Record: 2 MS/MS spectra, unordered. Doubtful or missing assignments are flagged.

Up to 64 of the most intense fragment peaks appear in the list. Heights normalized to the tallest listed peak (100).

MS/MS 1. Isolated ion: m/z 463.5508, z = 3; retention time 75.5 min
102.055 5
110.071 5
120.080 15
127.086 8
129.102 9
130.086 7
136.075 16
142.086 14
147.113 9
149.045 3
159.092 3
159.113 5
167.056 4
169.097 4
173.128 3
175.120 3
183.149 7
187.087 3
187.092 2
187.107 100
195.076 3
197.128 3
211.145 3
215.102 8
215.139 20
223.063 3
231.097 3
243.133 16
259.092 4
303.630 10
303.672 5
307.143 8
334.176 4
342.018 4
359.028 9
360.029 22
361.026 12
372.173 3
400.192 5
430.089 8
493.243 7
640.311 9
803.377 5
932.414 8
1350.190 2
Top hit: DVIEEYFK[+58.0055]C[+57.0215]K
Posterior probability: 0.75
Fragment ions: 102.055 -> E immonium, 120.080 -> F immonium, 129.102 -> y(1)-18, 130.086 -> y(1)-17, 136.075 -> Y immonium, 147.113 -> y(1), 187.107 -> a(2), 215.102 -> b(2), 215.139 -> int IE-28, 231.097 -> int EE-28, 243.133 -> int IE, 259.092 -> int EE, 307.143 -> y(2), 334.176 -> int FK[+58.0055], 372.173 -> int IEE, 493.243 -> y(3), 640.311 -> y(4), 803.377 -> y(5), 932.414 -> y(6)

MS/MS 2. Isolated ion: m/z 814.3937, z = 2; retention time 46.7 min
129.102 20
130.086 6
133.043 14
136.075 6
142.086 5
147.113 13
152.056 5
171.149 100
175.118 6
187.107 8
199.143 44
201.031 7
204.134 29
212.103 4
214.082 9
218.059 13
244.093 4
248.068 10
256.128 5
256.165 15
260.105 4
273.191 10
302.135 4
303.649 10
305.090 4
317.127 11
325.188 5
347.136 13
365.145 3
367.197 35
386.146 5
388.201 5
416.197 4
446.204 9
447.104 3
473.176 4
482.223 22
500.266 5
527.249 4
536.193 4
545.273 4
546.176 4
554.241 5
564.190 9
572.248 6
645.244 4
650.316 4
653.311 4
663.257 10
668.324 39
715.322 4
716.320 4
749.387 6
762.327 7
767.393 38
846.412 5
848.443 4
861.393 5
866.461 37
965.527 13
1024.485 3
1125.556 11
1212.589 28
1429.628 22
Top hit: VVGC[+57.0215]SC[+57.0215]VVVK[+58.0055]DYGK
Posterior probability: 0.75
Fragment ions: 129.102 -> y(1)-18, 130.086 -> y(1)-17, 133.043 -> C(cam) immonium, 136.075 -> Y immonium, 147.113 -> y(1), 171.149 -> a(2), 187.107 -> y(2)-17, 199.143 -> b(2), 204.134 -> y(2), 218.059 -> int GC[+57.0215], 248.068 -> int C[+57.0215]S, 256.165 -> b(3), 260.105 -> int C[+57.0215]V, 302.135 -> int K[+58.0055]D, 305.090 -> int GC[+57.0215]S, 317.127 -> int VGC[+57.0215], 347.136 -> int SC[+57.0215]V, 367.197 -> y(3), 388.201 -> a(4), 416.197 -> b(4), 446.204 -> int SC[+57.0215]VV, 482.223 -> y(4), 500.266 -> int VVK[+58.0055]D, 645.244 -> b(6)-18, 650.316 -> y(5)-18, 663.257 -> b(6), 668.324 -> y(5), 715.322 -> y(12)^2, 749.387 -> y(6)-18, 762.327 -> b(7), 767.393 -> y(6), 848.443 -> y(7)-18, 861.393 -> b(8), 866.461 -> y(7), 965.527 -> y(8), 1125.556 -> y(9), 1212.589 -> y(10), 1429.628 -> y(12)

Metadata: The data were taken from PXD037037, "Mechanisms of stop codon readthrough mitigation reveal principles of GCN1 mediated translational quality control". The study covers Caenorhabditis elegans and Homo sapiens. The digesting enzyme was trypsin. MS2 spectra: HCD, acquired on Q Exactive HF.